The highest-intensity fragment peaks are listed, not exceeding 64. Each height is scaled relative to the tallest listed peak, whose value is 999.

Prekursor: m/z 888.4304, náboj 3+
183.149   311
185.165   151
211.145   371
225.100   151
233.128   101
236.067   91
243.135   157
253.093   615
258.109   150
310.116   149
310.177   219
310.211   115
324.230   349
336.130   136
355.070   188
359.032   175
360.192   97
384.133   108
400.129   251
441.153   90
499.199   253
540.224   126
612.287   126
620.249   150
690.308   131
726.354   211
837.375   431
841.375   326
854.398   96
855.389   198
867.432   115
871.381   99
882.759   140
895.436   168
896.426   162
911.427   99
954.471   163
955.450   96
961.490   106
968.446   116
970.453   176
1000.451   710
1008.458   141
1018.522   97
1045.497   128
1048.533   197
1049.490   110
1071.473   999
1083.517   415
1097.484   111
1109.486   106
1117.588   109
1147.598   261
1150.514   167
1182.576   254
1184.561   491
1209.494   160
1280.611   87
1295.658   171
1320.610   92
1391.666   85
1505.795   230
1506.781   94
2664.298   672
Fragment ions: {"y2 +YK": 310.177, "y7": 855.389, "y8 +H(+57.02)": 1049.490, "y9 +T": 1150.514, "y11 +GI": 1320.610, "y12 +A": 1391.666, "b2 +DH": 253.093, "b3 +M(+15.99)": 400.129, "b4 +V": 499.199, "b5 +L": 612.287, "b7 +LE": 854.398, "y7-H2O": 837.375, "y16-H2O++": 896.426, "b3-CH4SO": 336.130, "a2": 225.100, "precursor-NH3+++": 882.759}
Proposed sequence: DHM(+15.99)VLLEFVTAAGITH(+57.02)GMDELYK, 55%; DHM(+15.99)VLLEFVTAAGITHGMD(+57.02)ELYK, 5%; DHM(+15.99)VLLEFVTAAGITHGM(+57.02)DELYK, 5%; DHM(+15.99)VLLEFVTAAGITHGMDE(+57.02)LYK, 5%; anything else, 30%
Neutral mass: 2662.269 Da

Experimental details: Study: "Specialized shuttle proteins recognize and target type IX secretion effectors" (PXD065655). The sample under study is from Flavobacterium johnsoniae. The study asks which PorP/SprF-like shuttle proteins recognize Type B C-terminal domains (CTDs) of type IX secretion substrates in Flavobacterium johnsoniae. Strains producing sfGFP fused to various CTDs, or periplasmic sfGFP as a control, were cross-linked and anti-GFP pull-downs were analysed by label-free quantitative proteomics, with three biological replicates each injected three times. Sample details: strain: CJ1827 (streptomycin-resistant derivative of ATCC 17061); material: cell lysate; medium: Casitone Yeast Extract (CYE); extract: anti-GFP co-immunoprecipitation after DSSO cross-linking. Protease used: trypsin. Data were collected on Q Exactive Plus. Processing: isotope clusters collapsed and converted to charge 1; other peaks left as measured.